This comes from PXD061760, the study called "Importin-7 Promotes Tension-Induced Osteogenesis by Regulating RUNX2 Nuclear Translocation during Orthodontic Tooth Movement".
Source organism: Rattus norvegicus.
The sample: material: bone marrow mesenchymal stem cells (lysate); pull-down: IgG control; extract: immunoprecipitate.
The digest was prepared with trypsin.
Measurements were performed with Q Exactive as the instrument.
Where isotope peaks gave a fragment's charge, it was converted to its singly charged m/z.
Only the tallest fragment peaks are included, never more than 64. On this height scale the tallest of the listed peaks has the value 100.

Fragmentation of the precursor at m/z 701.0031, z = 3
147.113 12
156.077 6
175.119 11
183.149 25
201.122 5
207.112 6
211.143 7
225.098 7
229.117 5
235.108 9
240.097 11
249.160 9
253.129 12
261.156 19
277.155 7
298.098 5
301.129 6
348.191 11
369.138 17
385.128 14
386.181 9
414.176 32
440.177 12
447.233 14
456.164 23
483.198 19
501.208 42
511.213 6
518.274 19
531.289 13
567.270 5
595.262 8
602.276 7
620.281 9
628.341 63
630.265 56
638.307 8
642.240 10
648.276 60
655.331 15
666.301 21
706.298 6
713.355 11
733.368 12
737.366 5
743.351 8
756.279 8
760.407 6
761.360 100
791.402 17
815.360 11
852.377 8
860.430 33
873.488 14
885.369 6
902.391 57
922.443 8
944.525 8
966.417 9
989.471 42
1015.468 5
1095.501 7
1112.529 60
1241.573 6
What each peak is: y1 at 147.113 | y2 at 261.156 | y3 at 447.233 | y4 at 518.274 | y5 at 655.331 | y6 at 815.360 | y7 at 902.391 | y8 at 1015.468 | y9 at 1112.529 | y10 at 1241.573 | b3 at 414.176 | b4 at 501.208 | b5 at 648.276 | b6 at 761.360 | b7 at 860.430 | b8 at 989.471 | y5-NH3 at 638.307 | y7-NH3 at 885.369 | y9-NH3 at 1095.501 | b4-H2O at 483.198 | b5-H2O at 630.265 | b6-H2O at 743.351 | a3 at 386.181 | a5 at 620.281 | a6 at 733.368 | internal PI-CO at 183.149 | internal IS at 201.122 | internal SF-CO at 207.112 | internal PI at 211.143 | internal HS at 225.098 | internal VE at 229.117 | internal SF at 235.108 | internal C[+57.0215]H at 298.098 | internal YH at 301.129 | internal SFL at 348.191 | internal SC[+57.0215]H at 385.128 | internal SC[+57.0215]HA at 456.164 | internal PISC[+57.0215]H at 595.262 | internal PISC[+57.0215]HA at 666.301
Putative IDs:
#1 [+42.0106]-AYHSFLVEPISC[+57.0215]HAWNK | secure, 99%
Error: -0.6 ppm | Bonds covered: 14 of 16 | From protein: Actin-related protein 2/3 complex subunit 1B (Arpc1b, O88656) | Protein's organism: Rattus norvegicus | Neutral mass: 2099.987 Da | Order taken from the database: A1-H3